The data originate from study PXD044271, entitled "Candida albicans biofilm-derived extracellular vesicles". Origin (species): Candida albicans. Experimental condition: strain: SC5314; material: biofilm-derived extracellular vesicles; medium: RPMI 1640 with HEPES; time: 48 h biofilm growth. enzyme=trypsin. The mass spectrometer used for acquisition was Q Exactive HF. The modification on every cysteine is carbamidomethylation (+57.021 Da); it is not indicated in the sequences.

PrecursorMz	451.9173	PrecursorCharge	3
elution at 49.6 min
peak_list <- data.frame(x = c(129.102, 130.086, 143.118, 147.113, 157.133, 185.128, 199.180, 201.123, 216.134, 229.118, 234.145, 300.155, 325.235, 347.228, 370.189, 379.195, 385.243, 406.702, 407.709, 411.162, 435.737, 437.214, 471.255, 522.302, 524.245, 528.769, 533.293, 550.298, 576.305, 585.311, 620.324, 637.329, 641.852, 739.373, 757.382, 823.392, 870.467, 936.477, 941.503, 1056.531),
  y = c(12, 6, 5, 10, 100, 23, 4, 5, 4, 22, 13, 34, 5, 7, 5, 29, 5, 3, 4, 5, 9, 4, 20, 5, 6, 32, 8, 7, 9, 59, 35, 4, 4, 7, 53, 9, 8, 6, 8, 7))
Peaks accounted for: {"y1 +K": 147.113, "y2 +S": 234.145, "y3 +L": 347.228, "y5 +GE": 533.293, "y6 +S": 620.324, "y7 +H": 757.382, "y7++": 379.195, "y8 +I": 870.467, "y8++": 435.737, "y9 +A": 941.503, "y9++": 471.255, "y10 +D": 1056.531, "y10++": 528.769, "y11++ +L": 585.311, "y12++ +I": 641.852, "b2 +AI": 185.128, "y1-H2O": 129.102, "y1-NH3": 130.086, "y2-H2O": 216.134, "y7-H2O": 739.373, "y7-H2O++": 370.189, "y11-H2O++": 576.305, "a2": 157.133, "internal LS": 201.123, "internal LD": 229.118, "internal LDA": 300.155, "internal HSGE": 411.162, "internal DAIH": 437.214}
First choice: AILDAIHSGELSK [99%]
Error: +0.1 ppm; Bond coverage: 11 of 12; Observed mass: 1352.730 Da; Residues whose order the peaks leave open: G9-E10